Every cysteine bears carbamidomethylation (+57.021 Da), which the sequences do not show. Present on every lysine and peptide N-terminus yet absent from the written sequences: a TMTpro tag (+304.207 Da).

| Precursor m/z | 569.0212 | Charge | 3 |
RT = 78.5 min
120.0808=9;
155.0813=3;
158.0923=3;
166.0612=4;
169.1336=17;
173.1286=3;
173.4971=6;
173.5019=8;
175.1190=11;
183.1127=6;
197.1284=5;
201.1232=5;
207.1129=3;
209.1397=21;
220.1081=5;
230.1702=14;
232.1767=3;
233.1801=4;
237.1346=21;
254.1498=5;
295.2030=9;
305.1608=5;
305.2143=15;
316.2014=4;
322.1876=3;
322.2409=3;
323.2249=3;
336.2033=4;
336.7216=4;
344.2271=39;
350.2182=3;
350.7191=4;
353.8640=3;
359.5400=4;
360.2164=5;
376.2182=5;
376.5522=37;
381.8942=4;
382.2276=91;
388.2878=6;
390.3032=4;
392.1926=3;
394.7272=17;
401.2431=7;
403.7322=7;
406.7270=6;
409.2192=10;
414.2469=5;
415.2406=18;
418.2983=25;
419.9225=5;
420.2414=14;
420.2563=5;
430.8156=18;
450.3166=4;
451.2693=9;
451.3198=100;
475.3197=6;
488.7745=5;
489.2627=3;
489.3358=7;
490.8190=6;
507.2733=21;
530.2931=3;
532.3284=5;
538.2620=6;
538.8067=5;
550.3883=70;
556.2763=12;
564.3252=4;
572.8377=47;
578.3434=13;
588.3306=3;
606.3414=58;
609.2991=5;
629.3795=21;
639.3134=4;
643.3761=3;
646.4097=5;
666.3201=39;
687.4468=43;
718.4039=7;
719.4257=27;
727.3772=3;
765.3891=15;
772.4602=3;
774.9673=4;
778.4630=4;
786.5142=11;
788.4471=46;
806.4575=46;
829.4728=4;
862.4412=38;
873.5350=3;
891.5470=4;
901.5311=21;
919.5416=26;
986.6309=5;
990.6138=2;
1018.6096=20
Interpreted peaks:
  451.32 y1+ +K
  550.39 y2+ +V
  687.45 y3+ +H
  344.23 y3++
  786.51 y4+ +V
  986.63 y6+ +SL
  420.24 b1+ +D
  507.27 b2+ +S
  606.34 b3+ +V
  719.43 b4+ +L
  806.46 b5+ +S
  919.54 b6+ +L
  1018.61 b7+ +V
  578.34 b8++ +H
  489.26 b2-H2O+
  588.33 b3-H2O+
  788.45 b5-H2O+
  901.53 b6-H2O+
  778.46 a5+
  891.55 a6+
  990.61 a7+
  173.13 internal-LS-CO
  183.11 internal-LS-H2O
  201.12 internal-LS
  209.14 internal-VH-CO
  237.13 internal-VH
  336.20 internal-VHV
  350.22 internal-LVH
  305.21 tag ion
Proposed sequence: DSVLSLVHVK (confidence 99%)
Intensity explained: 49% | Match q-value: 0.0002 | Residues the ladder does not order: none

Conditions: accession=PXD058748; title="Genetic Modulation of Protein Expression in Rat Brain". This sample is of Rattus norvegicus origin. Sample details: material: whole brain. Enzymatic digestion was performed using trypsin. Instrument used: Orbitrap Fusion. Fragmentation used: HCD.